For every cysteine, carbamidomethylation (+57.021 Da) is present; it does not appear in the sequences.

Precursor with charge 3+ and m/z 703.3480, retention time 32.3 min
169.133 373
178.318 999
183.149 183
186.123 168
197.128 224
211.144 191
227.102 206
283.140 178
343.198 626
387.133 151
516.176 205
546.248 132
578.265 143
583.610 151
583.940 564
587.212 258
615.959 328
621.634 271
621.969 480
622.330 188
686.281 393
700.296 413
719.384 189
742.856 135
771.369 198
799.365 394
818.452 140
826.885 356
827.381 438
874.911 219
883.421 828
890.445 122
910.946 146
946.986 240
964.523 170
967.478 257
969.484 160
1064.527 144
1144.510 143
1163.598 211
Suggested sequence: LPECEAVCGKPKNPANPVQ
Assignment confidence: favoured, 80%
Precursor neutral mass: 2107.022 Da
Matched peaks:
169.133 373 ?
178.318 999 ?
183.149 183 a2
186.123 168 ?
197.128 224 ?
211.144 191 b2
227.102 206 ?
283.140 178 NPA internal
343.198 626 y3
387.133 151 PEC internal
516.176 205 PECE internal
546.248 132 ?
578.265 143 ?
583.610 151 ?
583.940 564 ?
587.212 258 PECEA internal
615.959 328 ?
621.634 271 ?
621.969 480 ?
622.330 188 PKNPAN internal
686.281 393 PECEAV internal
700.296 413 b6
719.384 189 ?
742.856 135 ?
771.369 198 a7
799.365 394 b7
818.452 140 ?
826.885 356 ?
827.381 438 ?
874.911 219 b16-NH3²⁺
883.421 828 b16²⁺
890.445 122 ?
910.946 146 ?
946.986 240 ?
964.523 170 y9
967.478 257 ?
969.484 160 ?
1064.527 144 ?
1144.510 143 b10
1163.598 211 ?

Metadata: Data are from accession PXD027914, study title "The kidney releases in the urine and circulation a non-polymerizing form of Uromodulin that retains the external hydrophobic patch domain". The sample material stems from Homo sapiens. Sample details: method: Orbitrap Fusion Lumos, trypsin digest, EThcD. Peptides were generated by digestion with trypsin. Fragmentation technique: HCD.